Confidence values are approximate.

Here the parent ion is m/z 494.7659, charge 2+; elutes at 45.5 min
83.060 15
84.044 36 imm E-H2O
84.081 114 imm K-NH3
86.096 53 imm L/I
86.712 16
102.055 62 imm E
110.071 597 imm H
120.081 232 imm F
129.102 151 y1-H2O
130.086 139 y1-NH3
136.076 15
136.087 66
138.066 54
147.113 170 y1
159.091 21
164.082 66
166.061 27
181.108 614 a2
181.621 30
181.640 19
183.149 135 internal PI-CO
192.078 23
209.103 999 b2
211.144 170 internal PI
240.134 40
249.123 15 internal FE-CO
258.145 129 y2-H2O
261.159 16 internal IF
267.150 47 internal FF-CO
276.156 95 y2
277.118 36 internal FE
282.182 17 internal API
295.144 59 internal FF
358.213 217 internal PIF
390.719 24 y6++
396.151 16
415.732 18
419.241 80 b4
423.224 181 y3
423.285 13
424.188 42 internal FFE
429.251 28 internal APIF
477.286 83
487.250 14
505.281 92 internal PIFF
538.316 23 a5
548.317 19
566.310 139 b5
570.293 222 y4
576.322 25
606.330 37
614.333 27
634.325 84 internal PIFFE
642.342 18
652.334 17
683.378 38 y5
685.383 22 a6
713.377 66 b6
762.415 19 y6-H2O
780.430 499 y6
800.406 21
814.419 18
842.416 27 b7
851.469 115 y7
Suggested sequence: HAPIFFEK (0.99)
Theoretical neutral mass: 987.5178 Da
Precursor mass error: -0.6 ppm
Backbone bonds with an ion: 7 of 7
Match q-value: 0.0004
Measured neutral mass: 987.517 Da
Peptide ends: one end was not made by the enzyme
Stretches of unproven order: none

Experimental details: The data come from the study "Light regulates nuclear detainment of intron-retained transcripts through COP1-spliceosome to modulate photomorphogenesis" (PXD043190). The sample analysed here came from Arabidopsis thaliana. The sample: genotype: DCS1 overexpression (YFP tag); treatment: immunoprecipitation bait DCS1 (YFP tag). Proteins were subjected to digestion with trypsin. The measurements used Orbitrap Fusion as the mass spectrometer and HCD for fragmentation.